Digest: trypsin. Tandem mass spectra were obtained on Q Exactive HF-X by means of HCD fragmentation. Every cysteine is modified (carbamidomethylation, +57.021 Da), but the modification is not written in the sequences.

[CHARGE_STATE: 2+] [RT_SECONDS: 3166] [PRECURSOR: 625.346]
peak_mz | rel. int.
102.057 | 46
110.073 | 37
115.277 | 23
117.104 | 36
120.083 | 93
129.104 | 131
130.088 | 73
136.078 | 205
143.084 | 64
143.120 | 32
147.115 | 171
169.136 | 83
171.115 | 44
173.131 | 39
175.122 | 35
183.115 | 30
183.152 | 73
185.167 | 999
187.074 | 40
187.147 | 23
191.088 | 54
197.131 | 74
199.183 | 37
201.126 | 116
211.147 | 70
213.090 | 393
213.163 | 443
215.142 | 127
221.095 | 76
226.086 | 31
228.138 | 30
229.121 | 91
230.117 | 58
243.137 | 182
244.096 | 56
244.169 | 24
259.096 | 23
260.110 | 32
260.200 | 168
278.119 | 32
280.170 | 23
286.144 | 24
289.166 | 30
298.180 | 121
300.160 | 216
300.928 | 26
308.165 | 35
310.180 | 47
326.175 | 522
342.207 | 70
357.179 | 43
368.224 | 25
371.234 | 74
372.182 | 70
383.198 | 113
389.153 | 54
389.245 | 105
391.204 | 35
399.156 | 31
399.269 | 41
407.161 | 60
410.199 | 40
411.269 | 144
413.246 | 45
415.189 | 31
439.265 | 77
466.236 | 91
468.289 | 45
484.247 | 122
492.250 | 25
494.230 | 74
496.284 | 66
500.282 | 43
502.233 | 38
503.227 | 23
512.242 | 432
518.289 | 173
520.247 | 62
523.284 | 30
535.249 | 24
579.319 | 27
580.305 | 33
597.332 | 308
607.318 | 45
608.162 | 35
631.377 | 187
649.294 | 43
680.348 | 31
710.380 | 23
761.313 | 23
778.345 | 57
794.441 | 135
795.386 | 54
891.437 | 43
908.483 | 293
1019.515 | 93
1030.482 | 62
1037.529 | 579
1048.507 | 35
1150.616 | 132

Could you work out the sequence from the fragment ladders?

Precursor m/z = 625.346, charge = 2+, neutral mass = 1248.677 Da.

The y series is read from the C-terminus and starts from water plus a proton (19.018):
y1 147.115: +128.097 = K
y2 260.200: +113.085 = L/I
y3 389.245: +129.045 = E
y4 518.289: +129.044 = E
y5 631.377: +113.088 = L/I
y6 794.441: +163.064 = Y
y7 908.483: +114.042 = N
y8 1037.529: +129.046 = E
y9 1150.616: +113.087 = L/I
Last y -> MH+ (whole peptide): 99.07 = V

b ladder as read from the N-terminus, with a proton (1.007) as the base:
b2 213.163: +212.156 = maybe L/I + V; order not shown
b3 342.207: +129.044 = E

The matched peptide is VLENYLEELK, calculated mass 1248.660 Da. The mass differences alone cannot distinguish L from I.

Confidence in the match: very strong
Ion assignments: 102.057 E immonium; 129.104 y1-H2O; 130.088 y1-NH3; 136.078 Y immonium; 147.115 y1; 185.167 a2; 213.163 b2; 260.200 y2; 342.207 b3; 357.179 internal LEN; 371.234 y3-H2O; 372.182 internal LEE; 389.153 internal ENY-H2O; 389.245 y3; 391.204 internal NYL; 407.161 internal ENY; 500.282 y4-H2O; 518.289 y4; 520.247 internal LENY; 535.249 internal YLEE; 631.377 y5; 794.441 y6; 908.483 y7; 1019.515 y8-H2O; 1037.529 y8; 1150.616 y9